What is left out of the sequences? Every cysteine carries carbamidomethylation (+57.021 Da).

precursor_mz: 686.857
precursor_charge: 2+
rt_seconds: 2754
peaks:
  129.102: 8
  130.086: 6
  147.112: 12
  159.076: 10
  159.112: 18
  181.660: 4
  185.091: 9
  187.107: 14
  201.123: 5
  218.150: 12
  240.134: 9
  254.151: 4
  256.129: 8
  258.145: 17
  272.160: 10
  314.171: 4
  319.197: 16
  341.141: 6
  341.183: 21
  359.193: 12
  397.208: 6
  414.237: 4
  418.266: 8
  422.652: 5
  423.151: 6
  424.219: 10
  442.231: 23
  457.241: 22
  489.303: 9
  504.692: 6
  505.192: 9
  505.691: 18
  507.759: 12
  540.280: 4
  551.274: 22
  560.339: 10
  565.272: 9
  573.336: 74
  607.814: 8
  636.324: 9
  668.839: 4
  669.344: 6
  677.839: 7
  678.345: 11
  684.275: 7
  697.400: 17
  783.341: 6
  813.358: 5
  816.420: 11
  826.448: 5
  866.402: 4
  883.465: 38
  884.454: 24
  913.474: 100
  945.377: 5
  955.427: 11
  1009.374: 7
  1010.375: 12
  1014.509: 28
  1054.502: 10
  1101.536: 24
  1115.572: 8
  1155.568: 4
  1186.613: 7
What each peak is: y(5) at 573.336, y(8) at 816.420, y(9) at 913.474, y(9) 2+ at 457.241, y(10) 2+ at 507.759, y(11) at 1115.572, y(12) at 1186.613, b(2) at 187.107, b(3) at 258.145, b(4) at 359.193, b(3)-H2O at 240.134, b(4)-H2O at 341.183, b(5)-H2O at 442.231, a(2) at 159.112, p-NH3 2+ at 678.345, int(PS) at 185.091, int(SI) at 201.123, int(TPG) at 256.129
First choice: SVATTPGADPSITR (prob. 0.90)
Modifications: none
Calculated monoisotopic mass: 1371.6994 Da
Cleavages seen: 6 of 13
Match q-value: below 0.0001
Organism: Mycobacterium tuberculosis
Order taken from the database: S1-V2, G7-D9, P10-R14
Apparently also in the isolation window: TGLSMGEHAAVTAK [z=2] - y(1) at 147.112, b(2) at 159.076, y(2) at 218.150, b(3) at 272.160, y(3) at 319.197, y(4) at 418.266, y(5) at 489.303, y(6) at 560.339, y(7) at 697.400, b(8) at 813.358, y(9) at 883.465, b(10) at 955.427, y(10) at 1014.509, b(11) at 1054.502, y(11) at 1101.536

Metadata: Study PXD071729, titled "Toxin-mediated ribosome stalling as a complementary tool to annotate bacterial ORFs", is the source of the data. The sample derives from Mycobacterium tuberculosis H37Rv. Peptides were produced with trypsin as the protease. Instrument | Orbitrap Eclipse.